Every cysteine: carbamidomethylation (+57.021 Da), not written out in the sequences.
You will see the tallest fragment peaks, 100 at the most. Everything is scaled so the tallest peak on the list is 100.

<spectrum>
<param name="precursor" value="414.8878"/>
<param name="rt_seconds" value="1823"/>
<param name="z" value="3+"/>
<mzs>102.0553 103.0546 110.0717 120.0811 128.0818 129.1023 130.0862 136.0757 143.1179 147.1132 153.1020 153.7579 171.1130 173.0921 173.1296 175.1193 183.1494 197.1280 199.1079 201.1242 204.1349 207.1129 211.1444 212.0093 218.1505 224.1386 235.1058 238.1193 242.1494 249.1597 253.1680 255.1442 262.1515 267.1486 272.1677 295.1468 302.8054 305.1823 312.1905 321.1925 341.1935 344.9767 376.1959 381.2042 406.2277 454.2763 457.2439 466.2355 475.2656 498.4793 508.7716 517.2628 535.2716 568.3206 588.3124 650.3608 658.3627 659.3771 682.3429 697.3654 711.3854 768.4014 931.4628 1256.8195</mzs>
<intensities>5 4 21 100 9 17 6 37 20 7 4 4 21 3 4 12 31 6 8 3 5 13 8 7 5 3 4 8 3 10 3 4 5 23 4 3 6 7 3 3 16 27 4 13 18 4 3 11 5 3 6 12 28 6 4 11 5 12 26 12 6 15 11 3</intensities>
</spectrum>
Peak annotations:
mz,ion
102.0553,immonium E
110.0717,immonium H
129.1023,y1-H2O
130.0862,y1-NH3
136.0757,immonium Y
147.1132,y1
171.1130,a2
199.1079,b2
204.1349,y2
312.1905,b3
341.1935,y3
381.2042,y10+++
454.2763,y4
457.2439,b4-H2O
466.2355,y8++
568.3206,y5
697.3654,y6
768.4014,y7
931.4628,y8
Call: TPIYAENIHGK
Est. probability: 0.99
Monoisotopic mass: 1241.6404 Da | Mass error: +0.9 ppm | Bonds covered: 10 of 10 | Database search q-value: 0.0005 | Precursor neutral mass: 1241.642 Da

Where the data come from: The proteins had been digested by trypsin.